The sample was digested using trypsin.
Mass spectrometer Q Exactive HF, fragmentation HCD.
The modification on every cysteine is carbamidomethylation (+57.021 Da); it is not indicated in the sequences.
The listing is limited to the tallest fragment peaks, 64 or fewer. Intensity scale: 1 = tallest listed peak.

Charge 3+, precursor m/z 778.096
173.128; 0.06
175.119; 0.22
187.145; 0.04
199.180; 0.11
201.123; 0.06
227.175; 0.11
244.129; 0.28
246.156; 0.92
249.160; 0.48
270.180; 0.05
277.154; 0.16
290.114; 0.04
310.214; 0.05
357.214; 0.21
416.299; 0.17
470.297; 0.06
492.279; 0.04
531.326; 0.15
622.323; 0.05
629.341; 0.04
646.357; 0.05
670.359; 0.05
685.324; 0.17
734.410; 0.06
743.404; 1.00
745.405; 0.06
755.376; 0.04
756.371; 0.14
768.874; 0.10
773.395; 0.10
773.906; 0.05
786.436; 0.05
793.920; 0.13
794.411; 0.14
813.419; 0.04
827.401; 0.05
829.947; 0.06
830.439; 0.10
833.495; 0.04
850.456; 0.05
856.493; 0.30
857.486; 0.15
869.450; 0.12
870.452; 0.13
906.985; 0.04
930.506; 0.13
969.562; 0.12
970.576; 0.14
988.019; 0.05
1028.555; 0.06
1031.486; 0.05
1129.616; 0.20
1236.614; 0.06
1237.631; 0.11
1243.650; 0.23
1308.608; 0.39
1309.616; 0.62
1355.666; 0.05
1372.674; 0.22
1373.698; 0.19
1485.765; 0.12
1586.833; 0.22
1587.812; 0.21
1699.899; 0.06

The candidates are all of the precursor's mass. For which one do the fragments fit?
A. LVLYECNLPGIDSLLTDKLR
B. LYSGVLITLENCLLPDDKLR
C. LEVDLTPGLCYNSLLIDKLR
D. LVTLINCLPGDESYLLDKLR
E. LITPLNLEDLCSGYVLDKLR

B fits best.

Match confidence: 99%
Fragment annotation: 175.119 [y1] | 199.180 [internal-LI-CO] | 227.175 [internal-LI] | 244.129 [internal-DK] | 249.160 [a2] | 270.180 [internal-GVL] | 277.154 [b2] | 357.214 [internal-DKL] | 416.299 [y3] | 531.326 [y4] | 622.323 [y10^2] | 646.357 [y5] | 743.404 [y6] | 793.920 [y13^2] | 850.456 [y14^2] | 856.493 [y7] | 906.985 [y15^2] | 969.562 [y8] | 1028.555 [y18^2] | 1129.616 [y9] | 1243.650 [y10] | 1355.666 [y11-NH3] | 1372.674 [y11] | 1485.765 [y12] | 1586.833 [y13] | 1699.899 [y14]